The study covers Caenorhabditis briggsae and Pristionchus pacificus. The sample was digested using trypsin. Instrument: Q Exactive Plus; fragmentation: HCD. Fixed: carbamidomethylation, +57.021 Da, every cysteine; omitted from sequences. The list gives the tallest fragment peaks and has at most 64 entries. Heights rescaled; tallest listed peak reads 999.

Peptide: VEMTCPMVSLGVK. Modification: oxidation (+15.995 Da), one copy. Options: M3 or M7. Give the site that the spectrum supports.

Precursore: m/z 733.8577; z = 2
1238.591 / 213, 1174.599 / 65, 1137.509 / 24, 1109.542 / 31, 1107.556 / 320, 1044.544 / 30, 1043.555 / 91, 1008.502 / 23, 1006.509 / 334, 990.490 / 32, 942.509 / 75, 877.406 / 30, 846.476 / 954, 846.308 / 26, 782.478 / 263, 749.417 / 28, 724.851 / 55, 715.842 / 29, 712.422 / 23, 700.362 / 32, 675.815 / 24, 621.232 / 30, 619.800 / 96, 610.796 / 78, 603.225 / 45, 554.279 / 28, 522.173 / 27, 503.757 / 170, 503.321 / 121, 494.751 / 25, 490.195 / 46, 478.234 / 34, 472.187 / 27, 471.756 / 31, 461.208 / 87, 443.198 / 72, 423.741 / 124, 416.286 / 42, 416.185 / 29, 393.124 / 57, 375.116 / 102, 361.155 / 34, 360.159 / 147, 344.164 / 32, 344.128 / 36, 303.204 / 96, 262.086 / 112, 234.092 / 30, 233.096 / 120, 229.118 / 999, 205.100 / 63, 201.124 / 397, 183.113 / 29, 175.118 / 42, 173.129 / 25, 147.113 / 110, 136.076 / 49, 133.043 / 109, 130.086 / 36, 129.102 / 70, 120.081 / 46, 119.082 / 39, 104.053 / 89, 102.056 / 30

The modified residue is M7: VEMTCPM[+15.9949]VSLGVK. Placement on M7 fits y8 at 846.476, y9 at 1006.509 and y10 at 1107.556; placement on M3 does not.

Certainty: confident, 99%
Peak labels:
147.11 y1
303.20 y3
416.29 y4
503.32 y5
749.42 y7
846.48 y8
423.74 y8(2+)
1006.51 y9
503.76 y9(2+)
1107.56 y10
554.28 y10(2+)
1238.59 y11
619.80 y11(2+)
229.12 b2
360.16 b3
461.21 b4
621.23 b5
129.10 y1-18
130.09 y1-17
782.48 y8-64
942.51 y9-64
471.76 y9-64(2+)
494.75 y9-18(2+)
1043.56 y10-64
1174.60 y11-64
610.80 y11-18(2+)
675.82 y12-17(2+)
443.20 b4-18
603.23 b5-18
201.12 a2
724.85 prec-18(2+)
205.10 internal MT-28
233.10 internal MT
234.09 internal TC-28
262.09 internal TC
344.16 internal PM[+15.9949]V
375.12 internal MTC-18
393.12 internal MTC
522.17 internal EMTC
102.06 immonium E
104.05 immonium M
133.04 immonium C(cam)